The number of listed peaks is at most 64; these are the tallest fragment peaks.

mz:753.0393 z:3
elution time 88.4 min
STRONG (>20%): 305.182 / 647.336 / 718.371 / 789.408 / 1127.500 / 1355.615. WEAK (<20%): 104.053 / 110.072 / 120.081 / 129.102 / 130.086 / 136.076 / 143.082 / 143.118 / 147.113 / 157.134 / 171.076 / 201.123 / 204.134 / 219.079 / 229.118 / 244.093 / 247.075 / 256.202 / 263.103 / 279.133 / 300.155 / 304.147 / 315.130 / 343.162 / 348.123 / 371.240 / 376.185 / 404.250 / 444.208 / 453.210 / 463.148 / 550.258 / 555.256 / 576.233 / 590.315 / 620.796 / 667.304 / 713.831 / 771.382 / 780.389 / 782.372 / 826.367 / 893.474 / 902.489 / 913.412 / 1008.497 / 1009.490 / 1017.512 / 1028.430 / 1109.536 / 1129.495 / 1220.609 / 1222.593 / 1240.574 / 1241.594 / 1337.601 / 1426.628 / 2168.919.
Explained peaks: imm(M) 104.05, imm(H) 110.07, y1-H2O 129.10, y1-NH3 130.09, internal-AA 143.08, y1 147.11, internal-VT 201.12, y2 204.13, a2 219.08, internal-DI 229.12, internal-GGE 244.09, b2 247.08, internal-DLA 300.16, y3 305.18, internal-AGGE 315.13, internal-GGEV 343.16, b3 348.12, y4 404.25, internal-LHSD 453.21, b4 463.15, b10-H2O 2+ 555.26, b5 576.23, y6 590.32, b11 2+ 620.80, y7 647.34, y8 718.37, y9 789.41, y10 902.49, b8 913.41, y11 1017.51, b9 1028.43, b10 1127.50, b12-H2O 1337.60, b12 1355.62
Sequences that fit:
1) DMTDILHSDVIDLAAGGEVTGK (99%)
Chemical formula: C95H157N25O36S; Explained intensity: 79%; Protein: GH11706p (Dmel\CG14355, Q9VFM5); Location: 134-155; Stretches of unproven order: D1-M2, L6-S8, G17-E18

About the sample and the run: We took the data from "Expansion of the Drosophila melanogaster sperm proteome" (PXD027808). This one is from Drosophila melanogaster. Sample details: strain: w1118; material: sperm from seminal vesicles; time: 7 days old; medium: cornmeal medium. Enzyme: trypsin. MS instrument: Q Exactive.